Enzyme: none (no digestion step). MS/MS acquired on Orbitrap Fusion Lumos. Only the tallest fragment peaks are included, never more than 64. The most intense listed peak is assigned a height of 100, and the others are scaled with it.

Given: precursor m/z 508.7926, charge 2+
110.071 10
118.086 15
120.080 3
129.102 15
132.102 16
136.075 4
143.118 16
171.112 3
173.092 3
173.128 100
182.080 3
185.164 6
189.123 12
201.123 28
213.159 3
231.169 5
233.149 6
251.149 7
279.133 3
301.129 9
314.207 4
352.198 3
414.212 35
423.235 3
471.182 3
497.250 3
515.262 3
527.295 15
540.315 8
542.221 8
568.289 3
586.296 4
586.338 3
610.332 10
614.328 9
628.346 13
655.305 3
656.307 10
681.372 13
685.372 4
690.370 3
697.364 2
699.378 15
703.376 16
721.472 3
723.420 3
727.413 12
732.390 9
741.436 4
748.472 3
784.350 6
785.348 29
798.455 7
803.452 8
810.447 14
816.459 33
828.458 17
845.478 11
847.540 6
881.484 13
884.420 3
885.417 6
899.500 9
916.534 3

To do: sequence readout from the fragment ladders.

With a charge of 2+, the precursor at m/z 508.7926 amounts to 1015.571 Da as a neutral molecule.

The y ions, taken from the C-terminus, build up from water plus a proton (19.018):
y1 118.086: +99.068 = V
y2 189.123: +71.037 = A
y? 540.315: +351.192 = an unassigned stretch
y? 703.376: +163.061 = Y
y? 816.459: +113.083 = L/I
Subtract the last y ion from the whole peptide (MH+): 200.12 = tentatively L/I + S, or T + V, order unknown

b series read N-terminus first; origin at a proton (1.007):
b2 201.123: +200.116 = tentatively L/I + S, or T + V, order unknown
b3 314.207: +113.084 = L/I
b5 614.328: +300.121 = tentatively H + Y, or N + W, order unknown
b6 727.413: +113.085 = L/I
b7 828.458: +101.045 = T
b8 899.500: +71.042 = A
Last b -> MH+ - H2O (whole peptide): 99.07 = V

Given the precursor mass, the b ion at 614.328 and the y ion at 540.315 break bonds that are 137.06 apart: H

That gives <200.116>LYHLTAV; these steps do not settle the rest. Read L as L or I.

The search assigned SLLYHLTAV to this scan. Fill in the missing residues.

SL accounts for the 200.116 gap (calc. 200.116).
Its calculated mass is 1015.570 Da, and the precursor gives 1015.571.

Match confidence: 0.99
Peak assignments: 173.128 [a2] | 414.212 [int LYH] | 816.459 [y7] | 201.123 [b2] | 828.458 [b7] | 703.376 [y6] | 118.086 [y1] | 527.295 [int LLYH] | 810.447 [b7-18] | 881.484 [b8-18] | 727.413 [b6] | 189.123 [y2] | 110.071 [immonium H] | 614.328 [b5] | 899.500 [b8] | 301.129 [int YH] | 540.315 [y5] | 251.149 [int HL] | 798.455 [y7-18] | 314.207 [b3] | 136.075 [immonium Y] | 685.372 [y6-18] | 171.112 [y2-18] | 423.235 [int HLTA] | 515.262 [int YHLT] | 586.338 [a5] | 352.198 [int HLT] | 173.092 [int TA]